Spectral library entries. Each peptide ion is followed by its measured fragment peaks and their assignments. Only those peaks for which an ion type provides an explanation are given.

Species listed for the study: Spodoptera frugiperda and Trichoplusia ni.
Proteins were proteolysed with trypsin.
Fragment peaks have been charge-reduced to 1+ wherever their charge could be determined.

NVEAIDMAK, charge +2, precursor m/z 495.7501
'129.1024','15' <y1-H2O>;
'130.0864','8' <y1-NH3>;
'147.1128','13' <y1>;
'173.0921','3' <internal EA-CO>;
'186.1237','100' <a2>;
'197.0905','3' <b2-NH3>;
'201.0868','3' <internal EA>;
'201.1234','7' <y2-NH3>;
'214.1186','20' <b2>;
'218.1516','8' <y2>;
'229.1184','4' <internal VE>;
'300.1553','5' <internal VEA>;
'326.1348','3' <b3-NH3>;
'343.1596','4' <b3>;
'349.1902','15' <y3>;
'429.1974','4' <internal EAID>;
'464.2181','17' <y4>;
'577.3040','9' <y5>;
'648.3386','22' <y6>;
'759.3704','15' <y7-H2O>;
'777.3802','47' <y7>
How sure: 99%

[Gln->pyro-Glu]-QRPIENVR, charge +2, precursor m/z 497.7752
'112.0872','17' <R-NH3 immonium>;
'157.1086','5' <y1-H2O>;
'158.0924','18' <y1-NH3>;
'175.1190','88' <y1>;
'240.1464','28' <a2>;
'251.1129','8' <b2-NH3>;
'268.1406','64' <b2>;
'304.1614','17' <b5++>;
'348.1670','7' <b3-NH3>;
'388.2316','17' <y3>;
'454.2289','6' <internal PIEN>;
'478.2778','5' <b4>;
'517.2734','24' <y4>;
'607.3209','11' <b5>;
'630.3573','13' <y5>;
'721.3610','20' <b6>;
'727.4092','100' <y6>;
'792.4360','14' <a7>;
'820.4310','5' <b7>
How sure: 99%

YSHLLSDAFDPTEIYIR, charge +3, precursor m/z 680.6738
'110.0714','18' <H immonium>;
'120.0808','100' <F immonium>;
'136.0755','64' <Y immonium>;
'175.1187','17' <y1>;
'370.1499','7' <b3-H2O>;
'388.1604','19' <b3>;
'451.2668','17' <y3>;
'473.2503','6' <a4>;
'501.2452','15' <b4>;
'564.3520','18' <y4>;
'614.3309','7' <b5>;
'693.3935','23' <y5>;
'794.4371','25' <y6>;
'816.3848','9' <b7>;
'873.4804','10' <y7-H2O>;
'887.4241','17' <b8>;
'891.4915','70' <y7>;
'1006.5139','8' <y8>
How sure: 99%

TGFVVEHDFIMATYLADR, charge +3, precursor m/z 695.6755
'110.0714','33' <H immonium>;
'120.0809','100' <F immonium>;
'136.0756','61' <Y immonium>;
'157.1334','20' <internal LA-CO>;
'158.0921','7' <y1-NH3>;
'159.0762','13' <b2>;
'173.0918','7' <internal AT>;
'175.1188','62' <y1>;
'181.0969','16' <y3++>;
'185.1284','18' <internal LA>;
'201.1234','15' <internal VE-CO>;
'229.1175','10' <internal VE>;
'253.0927','9' <internal HD>;
'304.1649','37' <internal GFV>;
'306.1447','20' <b3>;
'361.1823','25' <y3>;
'474.2666','32' <y4>;
'637.3284','34' <y5>;
'738.3762','44' <y6>;
'809.4141','45' <y7>;
'885.4050','18' <b8>;
'922.4453','10' <y8-H2O>;
'940.4540','36' <y8>;
'1004.4870','9' <a9>;
'1032.4724','34' <b9>;
'1053.5397','9' <y9>;
'1145.5592','13' <b10>;
'1200.6083','8' <y10>;
'1315.6405','8' <y11>
How sure: 99%

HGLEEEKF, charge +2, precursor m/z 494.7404
'110.0716','100' <H immonium>;
'120.0810','30' <F immonium>;
'143.1179','7' <internal GL-CO>;
'166.0863','15' <y1>;
'167.0926','8' <a2>;
'171.1128','9' <internal GL>;
'195.0877','49' <b2>;
'240.1342','34' <internal EK-H2O>;
'241.0818','6' <internal EE-H2O>;
'243.1336','4' <internal LE>;
'258.1439','3' <internal EK>;
'259.0922','9' <internal EE>;
'277.1544','6' <y2-NH3>;
'280.1763','3' <a3>;
'290.1609','26' <b3-H2O>;
'294.1810','16' <y2>;
'300.1550','6' <internal GLE>;
'308.1718','21' <b3>;
'370.1245','3' <internal EEE-H2O>;
'372.1756','2' <internal LEE>;
'388.1346','3' <internal EEE>;
'405.2120','3' <y3-H2O>;
'409.2201','6' <a4>;
'419.2029','4' <b4-H2O>;
'423.2239','2' <y3>;
'429.1975','5' <internal GLEE>;
'437.2142','27' <b4>;
'538.2621','9' <a5>;
'548.2458','6' <b5-H2O>;
'566.2566','33' <b5>;
'667.3049','13' <a6>;
'677.2892','8' <b6-H2O>;
'695.2986','26' <b6>;
'833.4005','3' <y7-H2O>;
'851.4155','4' <y7>;
'988.4703','3' <precursor>
How sure: 99%

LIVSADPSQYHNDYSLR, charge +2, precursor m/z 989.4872
'110.0716','5' <H immonium>;
'136.0757','2' <Y immonium>;
'169.0973','2' <internal VS-H2O>;
'175.1190','11' <y1>;
'185.0920','2' <internal PS>;
'185.1653','2' <internal IV-CO>;
'187.1077','8' <internal VS>;
'199.1805','37' <a2>;
'213.1596','2' <internal IV>;
'216.0984','2' <internal SQ>;
'227.1753','42' <b2>;
'274.1028','5' <internal SAD>;
'288.2035','3' <y2>;
'295.1411','3' <internal PSQ-H2O>;
'313.1510','3' <internal PSQ>;
'326.2437','6' <b3>;
'373.1717','9' <internal VSAD>;
'375.2347','4' <y3>;
'395.2656','2' <b4-H2O>;
'476.2131','2' <internal PSQY>;
'538.2988','22' <y4>;
'613.2724','2' <internal PSQYH>;
'653.3252','5' <y5>;
'767.3668','12' <y6>;
'904.4257','21' <y7>;
'1067.4908','15' <y8>;
'1178.5190','2' <y9-NH3>;
'1195.5541','3' <y9>;
'1264.5714','2' <y10-H2O>;
'1282.5785','13' <y10>;
'1361.6119','8' <y11-H2O>;
'1379.6327','100' <y11>;
'1494.6663','8' <y12>;
'1565.7048','2' <y13>;
'1652.7277','13' <y14>;
'1751.7844','6' <y15>
How sure: 99%